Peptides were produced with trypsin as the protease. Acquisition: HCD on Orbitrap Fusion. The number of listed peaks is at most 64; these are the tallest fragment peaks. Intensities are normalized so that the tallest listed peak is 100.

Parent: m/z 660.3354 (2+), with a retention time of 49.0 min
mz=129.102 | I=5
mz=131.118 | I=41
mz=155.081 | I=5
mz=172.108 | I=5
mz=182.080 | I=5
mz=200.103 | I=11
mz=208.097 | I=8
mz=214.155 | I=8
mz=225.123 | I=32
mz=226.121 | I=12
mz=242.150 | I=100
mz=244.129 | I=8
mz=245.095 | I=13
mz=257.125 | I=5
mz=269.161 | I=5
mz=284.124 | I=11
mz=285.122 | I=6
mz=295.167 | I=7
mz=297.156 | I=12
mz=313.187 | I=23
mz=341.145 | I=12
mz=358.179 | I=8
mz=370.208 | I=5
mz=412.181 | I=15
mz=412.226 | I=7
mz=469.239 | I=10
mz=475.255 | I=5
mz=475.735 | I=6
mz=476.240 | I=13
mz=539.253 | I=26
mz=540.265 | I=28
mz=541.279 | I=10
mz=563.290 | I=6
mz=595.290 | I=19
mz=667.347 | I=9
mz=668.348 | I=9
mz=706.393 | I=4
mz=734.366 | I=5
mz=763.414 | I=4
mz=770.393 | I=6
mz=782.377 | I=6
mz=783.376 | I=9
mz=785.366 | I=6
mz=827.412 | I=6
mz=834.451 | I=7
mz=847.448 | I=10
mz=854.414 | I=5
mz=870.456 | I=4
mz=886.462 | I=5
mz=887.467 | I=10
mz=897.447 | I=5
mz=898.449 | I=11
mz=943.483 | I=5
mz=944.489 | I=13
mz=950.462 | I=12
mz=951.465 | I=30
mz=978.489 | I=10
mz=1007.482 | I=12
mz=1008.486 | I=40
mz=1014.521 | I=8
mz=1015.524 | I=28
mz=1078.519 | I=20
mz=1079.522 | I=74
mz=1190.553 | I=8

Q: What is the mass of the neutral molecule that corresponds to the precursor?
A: 1318.656 Da, found by subtracting 1.00728 from the m/z and multiplying the difference by 2.

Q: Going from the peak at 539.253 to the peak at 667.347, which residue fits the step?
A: Difference 128.094, in line with lysine (K) (residue mass 128.095).

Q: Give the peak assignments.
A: 182.080: y1; 214.155: a2; 225.123: b2-17; 242.150: b2; 257.125: internal QAG; 284.124: internal PAD; 295.167: y2; 297.156: internal AGPA; 313.187: b3; 341.145: internal GPAD; 358.179: internal PM[+15.9949]I; 370.208: b4; 475.255: y4-64; 475.735: y8(2+); 539.253: y4; 667.347: y5; 763.414: b8-18; 782.377: y6; 886.462: y8-64; 943.483: y9-64; 950.462: y8; 1007.482: y9; 1008.486: b10-17; 1014.521: y10-64; 1078.519: y10

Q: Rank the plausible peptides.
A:
  IQAGPADKPM[+15.9949]IY: 99%

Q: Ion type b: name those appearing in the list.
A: b2, b3 and b4.

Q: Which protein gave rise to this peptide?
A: Heat shock 70 kDa protein 1 (HSP70-1, P22953), residues 97 to 108 (not unique: other genes encoding it, 1).

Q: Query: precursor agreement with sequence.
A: The theoretical m/z is 660.3368, which gives an error of -2.2 ppm.